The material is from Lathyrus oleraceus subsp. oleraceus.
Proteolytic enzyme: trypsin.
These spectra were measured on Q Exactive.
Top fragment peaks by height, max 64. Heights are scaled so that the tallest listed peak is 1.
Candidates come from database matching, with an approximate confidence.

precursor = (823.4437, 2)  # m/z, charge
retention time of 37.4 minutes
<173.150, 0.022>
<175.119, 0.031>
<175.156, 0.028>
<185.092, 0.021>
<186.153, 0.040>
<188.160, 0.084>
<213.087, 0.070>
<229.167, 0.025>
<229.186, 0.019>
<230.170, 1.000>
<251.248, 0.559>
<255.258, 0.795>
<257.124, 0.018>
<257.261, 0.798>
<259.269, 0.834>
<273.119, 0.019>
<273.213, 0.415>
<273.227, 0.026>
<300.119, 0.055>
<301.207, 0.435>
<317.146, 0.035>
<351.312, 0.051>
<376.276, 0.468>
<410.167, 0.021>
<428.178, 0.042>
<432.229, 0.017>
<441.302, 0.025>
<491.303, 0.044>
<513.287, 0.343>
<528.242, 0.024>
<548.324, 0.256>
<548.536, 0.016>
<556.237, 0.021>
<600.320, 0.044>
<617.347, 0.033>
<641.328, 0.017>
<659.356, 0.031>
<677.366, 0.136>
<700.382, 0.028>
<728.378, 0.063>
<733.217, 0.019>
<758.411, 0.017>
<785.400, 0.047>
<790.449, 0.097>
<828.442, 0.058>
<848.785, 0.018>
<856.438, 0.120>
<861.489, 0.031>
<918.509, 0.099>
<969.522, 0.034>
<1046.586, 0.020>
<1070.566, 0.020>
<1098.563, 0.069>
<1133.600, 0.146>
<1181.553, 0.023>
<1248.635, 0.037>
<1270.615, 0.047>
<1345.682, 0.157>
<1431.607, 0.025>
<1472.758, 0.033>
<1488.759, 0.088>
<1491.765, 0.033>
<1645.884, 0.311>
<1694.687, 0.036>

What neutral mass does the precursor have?
M = (m/z − 1.00728) × 2 = 1644.873 Da.

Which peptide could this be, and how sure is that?
1. (tmt)-APDSQGALEGDK(tmt) (almost certain)

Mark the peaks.
230.170: cleaved tag, 376.276: y1, 301.207: b1, 273.213: a1, 513.287: b3, 1645.884: precursor, 548.324: y3, 1345.682: y11, 1133.600: y9, 677.366: y4, 856.438: b7, 918.509: y7, 790.449: y5, 1098.563: b9, 728.378: b5, 828.442: a7, 300.119: internal PDS, 1270.615: b11, 785.400: b6, 491.303: y2, 600.320: b4, 428.178: internal PDSQ, 1248.635: y10, 969.522: b8, 659.356: y4-H2O, 861.489: y6, 700.382: a5, 556.237: internal PDSQGA, 1070.566: a9, 273.119: internal SQG, 257.124: internal QGA

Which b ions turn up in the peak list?
b1, b3, b4, b5, b6, b7, b8, b9 and b11.